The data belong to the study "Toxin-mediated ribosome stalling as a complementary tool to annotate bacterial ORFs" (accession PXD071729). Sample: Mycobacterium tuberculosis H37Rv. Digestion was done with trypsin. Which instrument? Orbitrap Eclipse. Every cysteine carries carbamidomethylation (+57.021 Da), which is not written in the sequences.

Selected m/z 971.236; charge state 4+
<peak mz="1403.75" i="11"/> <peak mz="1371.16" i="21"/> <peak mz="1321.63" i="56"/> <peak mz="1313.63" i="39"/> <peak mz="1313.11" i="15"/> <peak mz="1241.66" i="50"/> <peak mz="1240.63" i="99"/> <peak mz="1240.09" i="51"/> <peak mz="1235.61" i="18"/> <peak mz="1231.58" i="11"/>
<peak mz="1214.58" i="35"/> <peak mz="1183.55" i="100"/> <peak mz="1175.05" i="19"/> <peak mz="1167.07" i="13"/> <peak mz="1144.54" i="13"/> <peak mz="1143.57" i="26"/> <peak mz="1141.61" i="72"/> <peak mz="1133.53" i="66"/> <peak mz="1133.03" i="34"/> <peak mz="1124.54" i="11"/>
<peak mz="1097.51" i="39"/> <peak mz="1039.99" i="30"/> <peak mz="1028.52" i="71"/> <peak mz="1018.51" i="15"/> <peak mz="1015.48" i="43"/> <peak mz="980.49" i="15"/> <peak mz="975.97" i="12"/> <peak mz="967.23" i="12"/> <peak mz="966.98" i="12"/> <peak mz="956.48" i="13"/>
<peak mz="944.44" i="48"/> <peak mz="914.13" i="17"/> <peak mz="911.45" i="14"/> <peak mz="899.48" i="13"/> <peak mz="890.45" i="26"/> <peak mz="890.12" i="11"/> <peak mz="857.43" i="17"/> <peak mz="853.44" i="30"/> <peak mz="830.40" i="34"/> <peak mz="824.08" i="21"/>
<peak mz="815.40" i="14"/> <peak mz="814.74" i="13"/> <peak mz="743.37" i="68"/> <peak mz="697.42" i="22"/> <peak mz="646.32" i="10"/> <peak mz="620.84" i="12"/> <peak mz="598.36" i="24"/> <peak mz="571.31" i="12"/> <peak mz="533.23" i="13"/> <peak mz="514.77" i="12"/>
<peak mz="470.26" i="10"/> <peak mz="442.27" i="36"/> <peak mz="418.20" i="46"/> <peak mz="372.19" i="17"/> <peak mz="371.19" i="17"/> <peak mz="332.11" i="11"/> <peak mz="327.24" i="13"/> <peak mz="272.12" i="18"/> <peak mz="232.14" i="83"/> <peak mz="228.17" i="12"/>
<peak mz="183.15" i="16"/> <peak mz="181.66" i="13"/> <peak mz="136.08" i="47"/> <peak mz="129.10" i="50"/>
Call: KVVDGVVSDEIVYLTADEEDRHVVAQANSPIDADGR, probability 99%
Modified residues: none
Formula: C165H265N47O61
Explained intensity: 76%
Bond coverage: 26 of 35
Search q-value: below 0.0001
Protein match: DNA-directed RNA polymerase subunit beta (rpoB, P9WGY9)
Position in protein: 518-553
Order taken from the database: K1-V2, G5-V6, S8-D9, E18-D20, R21-H22, A25-Q26, A33-D34, G35-R36
Interpreted peaks:
<peak mz="1403.75" i="11"/>[b13] <peak mz="1371.16" i="21"/>[y25^2] <peak mz="1321.63" i="56"/>[y24^2] <peak mz="1313.63" i="39"/>[y13] <peak mz="1313.11" i="15"/>[y24-17^2] <peak mz="1241.66" i="50"/>[?] <peak mz="1240.63" i="99"/>[?] <peak mz="1240.09" i="51"/>[y23^2] <peak mz="1235.61" i="18"/>[b22^2] <peak mz="1231.58" i="11"/>[y23-17^2]
<peak mz="1214.58" i="35"/>[y12] <peak mz="1183.55" i="100"/>[y22^2] <peak mz="1175.05" i="19"/>[y22-17^2] <peak mz="1167.07" i="13"/>[?] <peak mz="1144.54" i="13"/>[?] <peak mz="1143.57" i="26"/>[?] <peak mz="1141.61" i="72"/>[b11] <peak mz="1133.53" i="66"/>[y21^2 13C] <peak mz="1133.03" i="34"/>[y21^2] <peak mz="1124.54" i="11"/>[?]
<peak mz="1097.51" i="39"/>[y20^2] <peak mz="1039.99" i="30"/>[y19^2] <peak mz="1028.52" i="71"/>[b10] <peak mz="1018.51" i="15"/>[?] <peak mz="1015.48" i="43"/>[y10] <peak mz="980.49" i="15"/>[?] <peak mz="975.97" i="12"/>[?] <peak mz="967.23" i="12"/>[?] <peak mz="966.98" i="12"/>[?] <peak mz="956.48" i="13"/>[b26^3]
<peak mz="944.44" i="48"/>[y9] <peak mz="914.13" i="17"/>[?] <peak mz="911.45" i="14"/>[?] <peak mz="899.48" i="13"/>[b9] <peak mz="890.45" i="26"/>[b24^3 13C] <peak mz="890.12" i="11"/>[b24^3] <peak mz="857.43" i="17"/>[?] <peak mz="853.44" i="30"/>[y16^2] <peak mz="830.40" i="34"/>[y8] <peak mz="824.08" i="21"/>[b22^3]
<peak mz="815.40" i="14"/>[?] <peak mz="814.74" i="13"/>[?] <peak mz="743.37" i="68"/>[y7] <peak mz="697.42" i="22"/>[b7] <peak mz="646.32" i="10"/>[y6] <peak mz="620.84" i="12"/>[b12^2] <peak mz="598.36" i="24"/>[b6] <peak mz="571.31" i="12"/>[b11^2] <peak mz="533.23" i="13"/>[y5] <peak mz="514.77" i="12"/>[b10^2]
<peak mz="470.26" i="10"/>[?] <peak mz="442.27" i="36"/>[b4] <peak mz="418.20" i="46"/>[y4] <peak mz="372.19" i="17"/>[y7^2] <peak mz="371.19" i="17"/>[internal VVDG] <peak mz="332.11" i="11"/>[internal SDE] <peak mz="327.24" i="13"/>[b3] <peak mz="272.12" i="18"/>[internal VDG] <peak mz="232.14" i="83"/>[y2] <peak mz="228.17" i="12"/>[b2]
<peak mz="183.15" i="16"/>[?] <peak mz="181.66" i="13"/>[?] <peak mz="136.08" i="47"/>[imm. Y] <peak mz="129.10" i="50"/>[?]